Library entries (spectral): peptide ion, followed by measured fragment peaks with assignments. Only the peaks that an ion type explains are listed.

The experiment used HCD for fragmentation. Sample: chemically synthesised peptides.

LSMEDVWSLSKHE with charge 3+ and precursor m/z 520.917
(148.061 2) = y1+
(159.092 1) = immonium W
(173.128 13) = a2+
(201.123 20) = b2+
(285.119 1) = y2+
(314.154 2) = b3-H2O+
(350.685 1) = y6++
(443.725 2) = y7++
(454.212 5) = y11+++
(483.220 1) = y4-NH3+
(493.259 2) = y8++
(500.246 2) = y4+
(514.914 15) = precursor-H2O+++
(550.773 5) = y9++
(606.289 1) = y10-H2O++
(615.293 15) = y10++
(671.809 2) = y11-H2O++
(675.305 1) = b6+
(680.814 93) = y11++
(700.361 5) = y6+
(715.325 7) = y12-H2O++
(724.330 100) = y12++
(886.439 2) = y7+
How sure: 0.99